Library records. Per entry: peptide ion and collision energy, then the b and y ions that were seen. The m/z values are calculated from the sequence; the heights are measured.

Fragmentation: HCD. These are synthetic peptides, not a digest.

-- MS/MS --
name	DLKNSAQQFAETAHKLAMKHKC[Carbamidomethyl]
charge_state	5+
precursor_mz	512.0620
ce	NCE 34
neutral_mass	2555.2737
m/z,intensity,annotation
179.048,1.000,y_1
229.118,0.210,b_2
279.648,0.041,b_5^2+
307.143,0.300,y_2
357.213,0.053,b_3
379.196,0.048,b_7^2+
384.876,0.060,y_9^3+
387.691,0.048,y_6^2+
442.237,0.160,y_11^3+
444.202,0.260,y_3
471.256,0.128,b_4
485.252,0.072,y_12^3+
508.281,0.095,y_8^2+
508.931,0.107,y_13^3+
557.953,0.097,y_14^3+
558.288,0.536,b_5
572.297,0.134,y_4
576.810,0.232,y_9^2+
594.976,0.355,b_16^3+
612.329,0.180,y_10^2+
629.325,0.290,b_6
662.852,0.373,y_11^2+
703.338,0.091,y_5
727.374,0.343,y_12^2+
762.892,0.406,y_13^2+
774.375,0.164,y_6
836.427,0.061,y_14^2+
887.459,0.142,y_7
1015.554,0.088,y_8

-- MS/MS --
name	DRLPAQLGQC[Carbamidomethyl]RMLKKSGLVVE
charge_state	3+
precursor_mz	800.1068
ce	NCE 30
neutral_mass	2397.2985
m/z,intensity,annotation
148.060,0.541,y_1
247.129,0.459,y_2
272.135,0.188,b_2
385.219,0.185,b_3
648.336,0.247,b_11^2+
681.368,0.229,b_6
713.856,0.172,b_12^2+
731.430,0.082,y_7
770.398,0.445,b_13^2+
794.452,1.000,b_7
834.445,0.745,b_14^2+
851.473,0.106,b_8
898.493,0.672,b_15^2+
942.009,0.126,b_16^2+
970.519,0.290,b_17^2+
979.532,0.128,b_9
1027.062,0.381,b_18^2+
1076.596,0.423,b_19^2+

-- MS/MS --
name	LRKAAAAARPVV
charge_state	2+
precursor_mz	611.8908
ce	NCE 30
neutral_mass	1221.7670
m/z,intensity,annotation
270.192,0.010,b_2
314.207,0.005,y_3
455.291,0.022,b_9^2+
553.351,0.009,b_11^2+
611.399,0.032,b_6
612.383,1.000,y_6
953.589,0.016,y_10

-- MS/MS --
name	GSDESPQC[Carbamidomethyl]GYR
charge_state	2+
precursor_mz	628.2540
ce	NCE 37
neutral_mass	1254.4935
m/z,intensity,annotation
145.061,0.081,b_2
175.119,0.257,y_1
260.088,0.099,b_3
390.677,0.183,y_6^2+
395.204,0.121,y_3
555.234,0.215,y_4
683.293,0.128,y_5
780.346,1.000,y_6
867.378,0.406,y_7
996.420,0.101,y_8
1111.447,0.064,y_9

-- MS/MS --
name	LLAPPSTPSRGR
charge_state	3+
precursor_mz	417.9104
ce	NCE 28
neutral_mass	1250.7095
m/z,intensity,annotation
175.119,0.006,y_1
227.175,0.229,b_2
232.140,0.004,y_2
286.667,0.003,y_5^2+
298.213,0.030,b_3
337.191,0.004,y_6^2+
380.707,0.019,y_7^2+
429.233,0.375,y_8^2+
475.274,0.001,y_4
477.759,0.721,y_9^2+
513.278,1.000,y_10^2+
569.820,0.136,y_11^2+
572.326,0.017,y_5
673.374,0.004,y_6
760.406,0.010,y_7
857.459,0.040,y_8
954.512,0.002,y_9

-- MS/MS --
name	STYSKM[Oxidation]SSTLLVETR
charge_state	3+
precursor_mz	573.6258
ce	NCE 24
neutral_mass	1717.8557
m/z,intensity,annotation
189.087,0.146,b_2
252.642,0.044,y_4^2+
276.167,0.182,y_2
309.184,0.115,y_5^2+
405.209,0.401,y_3
495.216,0.038,b_9^2+
504.278,1.000,y_4
551.758,0.123,b_10^2+
608.300,0.104,b_11^2+
617.362,0.823,y_5
684.364,0.048,y_12^2+
730.446,0.228,y_6
765.895,0.332,y_13^2+
831.493,0.147,y_7
989.424,0.268,b_9
1102.509,0.181,b_10

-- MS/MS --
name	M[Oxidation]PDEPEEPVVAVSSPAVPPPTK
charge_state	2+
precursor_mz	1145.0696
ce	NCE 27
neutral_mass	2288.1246
m/z,intensity,annotation
147.113,0.003,y_1
245.095,0.037,b_2
345.213,0.028,y_3
360.122,0.029,b_3
442.266,0.091,y_4
489.165,0.279,b_4
539.319,1.000,y_5
586.218,0.010,b_5
638.387,0.015,y_6
715.260,0.039,b_6
723.422,0.014,y_15^2+
806.477,0.070,y_8
844.303,0.197,b_7
893.509,0.035,y_9
900.991,0.068,y_18^2+
941.356,0.006,b_8
965.512,0.019,y_19^2+
980.541,0.099,y_10
1040.424,0.030,b_9
1071.552,0.007,y_21^2+
1079.609,0.057,y_11
1139.493,0.047,b_10
1150.647,0.125,y_12
1210.530,0.024,b_11
1249.715,0.064,y_13
1309.598,0.030,b_12
1348.783,0.008,y_14
1396.630,0.011,b_13
1445.836,0.222,y_15
1483.662,0.020,b_14
1574.879,0.024,y_16
1651.752,0.010,b_16
1750.820,0.088,b_17
1800.974,0.096,y_18
1930.017,0.007,y_19

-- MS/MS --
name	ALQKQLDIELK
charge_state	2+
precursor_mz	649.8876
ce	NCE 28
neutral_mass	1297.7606
m/z,intensity,annotation
147.113,0.487,y_1
185.128,0.351,b_2
260.197,0.798,y_2
313.187,0.353,b_3
389.239,0.203,y_3
399.229,0.042,b_7^2+
441.282,0.084,b_4
455.771,0.044,b_8^2+
493.798,0.195,y_8^2+
502.324,0.532,y_4
520.293,0.068,b_9^2+
557.827,0.458,y_9^2+
569.341,0.217,b_5
614.369,0.312,y_10^2+
617.350,0.361,y_5
682.425,0.165,b_6
730.435,0.458,y_6
797.452,0.480,b_7
858.493,0.952,y_7
910.536,0.210,b_8
986.588,1.000,y_8
1039.578,0.479,b_9
1114.647,0.318,y_9
1152.662,0.162,b_10

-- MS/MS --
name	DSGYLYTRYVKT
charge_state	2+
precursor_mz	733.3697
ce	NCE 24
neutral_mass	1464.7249
m/z,intensity,annotation
120.066,0.036,y_1
203.066,0.078,b_2
248.160,0.756,y_2
260.088,0.196,b_3
347.229,0.071,y_3
423.151,0.493,b_4
465.756,0.012,y_7^2+
478.727,0.176,b_8^2+
510.292,0.044,y_4
522.298,0.105,y_8^2+
536.235,0.261,b_5
560.259,0.102,b_9^2+
603.830,0.099,y_9^2+
609.793,0.060,b_10^2+
632.340,0.220,y_10^2+
666.393,0.089,y_5
673.841,0.081,b_11^2+
675.856,0.538,y_11^2+
699.298,0.081,b_6
767.441,0.280,y_6
800.346,0.017,b_7
930.504,0.552,y_7
956.447,0.120,b_8
1043.588,0.393,y_8
1119.510,0.207,b_9
1206.652,0.042,y_9
1218.579,1.000,b_10
1263.673,0.042,y_10

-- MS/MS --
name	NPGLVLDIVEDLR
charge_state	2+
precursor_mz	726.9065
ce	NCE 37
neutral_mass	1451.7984
m/z,intensity,annotation
175.119,0.176,y_1
212.103,0.546,b_2
269.124,0.347,b_3
288.203,1.000,y_2
382.208,0.172,b_4
403.230,0.099,y_3
481.277,0.058,b_5
532.273,0.061,y_4
594.361,0.012,b_6
631.341,0.152,y_5
669.885,0.006,y_12^2+
709.388,0.028,b_7
744.425,0.404,y_6
859.452,0.420,y_7
972.536,0.674,y_8
1071.604,0.486,y_9
1184.688,0.161,y_10
1241.710,0.159,y_11
1338.763,0.006,y_12

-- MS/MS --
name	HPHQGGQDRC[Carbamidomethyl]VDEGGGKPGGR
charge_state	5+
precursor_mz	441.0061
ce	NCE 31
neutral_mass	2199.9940
m/z,intensity,annotation
175.119,0.023,y_1
186.593,0.013,b_3^2+
193.611,0.446,y_4^2+
232.140,0.015,y_2
235.119,0.251,b_2
248.117,0.049,b_7^3+
250.622,0.042,b_4^2+
257.658,0.016,y_5^2+
279.133,0.036,b_5^2+
289.162,0.214,y_3
307.643,0.022,b_6^2+
314.680,0.023,y_7^2+
343.191,0.111,y_8^2+
372.178,0.051,b_3
386.215,1.000,y_4
407.712,0.075,y_9^2+
463.202,0.135,b_12^3+
465.225,0.046,y_10^2+
487.228,0.033,y_14^3+
506.216,0.076,b_13^3+
525.224,0.077,b_14^3+
548.922,0.043,y_16^3+
567.929,0.094,y_17^3+
571.331,0.017,y_6
614.279,0.021,b_6
636.786,0.037,b_11^2+
656.301,0.019,y_19^3+
694.300,0.075,b_12^2+

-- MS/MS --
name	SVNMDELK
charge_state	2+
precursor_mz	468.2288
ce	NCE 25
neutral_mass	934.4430
m/z,intensity,annotation
147.113,0.026,y_1
187.108,0.283,b_2
260.197,0.039,y_2
301.151,0.042,b_3
375.179,0.023,y_6^2+
389.239,0.019,y_3
424.713,0.021,y_7^2+
432.191,0.003,b_4
504.266,0.071,y_4
635.307,0.106,y_5
676.261,0.002,b_6
749.350,1.000,y_6
789.345,0.002,b_7
848.418,0.011,y_7

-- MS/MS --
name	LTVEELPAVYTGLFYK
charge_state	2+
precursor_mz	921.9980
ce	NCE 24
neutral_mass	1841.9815
m/z,intensity,annotation
147.113,0.019,y_1
215.139,0.060,b_2
310.176,0.025,y_2
314.207,0.018,b_3
443.250,0.081,b_4
457.245,0.053,y_3
572.293,0.271,b_5
579.813,0.033,y_10^2+
627.350,0.027,y_5
636.355,0.021,y_11^2+
685.377,0.177,b_6
728.398,0.040,y_6
814.932,0.015,y_14^2+
891.461,0.132,y_7
952.535,0.018,b_9
990.529,0.025,y_8
1061.567,0.035,y_9
1158.619,1.000,y_10
1271.703,0.118,y_11
1400.746,0.101,y_12
1529.789,0.069,y_13
1628.857,0.019,y_14